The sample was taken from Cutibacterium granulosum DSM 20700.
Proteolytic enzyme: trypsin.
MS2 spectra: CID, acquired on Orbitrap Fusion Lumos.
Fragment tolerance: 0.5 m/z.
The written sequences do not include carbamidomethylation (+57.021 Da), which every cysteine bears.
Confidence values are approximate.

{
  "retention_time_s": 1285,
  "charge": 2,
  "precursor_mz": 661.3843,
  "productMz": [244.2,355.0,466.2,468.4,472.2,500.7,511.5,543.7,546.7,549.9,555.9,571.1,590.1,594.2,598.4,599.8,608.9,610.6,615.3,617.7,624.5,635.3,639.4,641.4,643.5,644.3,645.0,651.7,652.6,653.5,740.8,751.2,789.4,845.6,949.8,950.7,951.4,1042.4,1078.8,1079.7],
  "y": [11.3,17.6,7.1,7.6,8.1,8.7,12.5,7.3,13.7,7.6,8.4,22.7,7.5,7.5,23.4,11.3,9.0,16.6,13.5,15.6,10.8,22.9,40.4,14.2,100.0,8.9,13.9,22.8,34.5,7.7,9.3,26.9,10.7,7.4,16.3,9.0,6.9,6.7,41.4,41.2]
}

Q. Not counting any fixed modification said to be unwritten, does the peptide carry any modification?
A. Nope.

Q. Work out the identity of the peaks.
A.
y2 244.2
y4 472.2
y9++ 511.5
b9 949.8
b10 1078.8
b6-NH3 635.3
prec-H2O++ 652.6
b9 isotope 950.7

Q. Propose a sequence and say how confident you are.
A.
- RGSHITVVVEPK - 0.98

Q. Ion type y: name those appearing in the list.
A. y2, y4 and y9.

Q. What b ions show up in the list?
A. b9 and b10.

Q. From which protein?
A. Large ribosomal subunit protein uL22 (rplV, U1G9Q9), residues 117 to 128.